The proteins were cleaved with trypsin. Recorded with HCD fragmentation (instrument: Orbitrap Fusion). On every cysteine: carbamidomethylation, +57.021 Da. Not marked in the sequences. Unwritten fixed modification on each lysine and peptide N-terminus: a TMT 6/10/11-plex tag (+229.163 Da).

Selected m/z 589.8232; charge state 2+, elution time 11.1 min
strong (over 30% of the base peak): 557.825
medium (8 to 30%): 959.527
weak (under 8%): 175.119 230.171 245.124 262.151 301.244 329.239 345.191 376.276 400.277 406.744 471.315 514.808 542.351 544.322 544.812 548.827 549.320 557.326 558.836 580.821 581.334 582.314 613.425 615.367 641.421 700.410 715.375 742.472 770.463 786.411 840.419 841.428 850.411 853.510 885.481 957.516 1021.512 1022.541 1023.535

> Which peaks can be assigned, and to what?
175.119 [y1], 230.171 [whole tag], 245.124 [y2-NH3], 262.151 [y2], 301.244 [a1], 329.239 [b1], 345.191 [y3-CH4SO], 400.277 [b2], 471.315 [b3], 542.351 [b4], 557.825 [prec-CH4SO^2], 580.821 [prec-H2O^2], 613.425 [a5], 641.421 [b5], 715.375 [y7-CH4SO], 742.472 [a6], 770.463 [b6], 786.411 [y8-CH4SO], 850.411 [y8]

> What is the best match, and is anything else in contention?
VAAAVEM[+15.9949]SR
Chance of being right: 0.99
Other possibilities: none found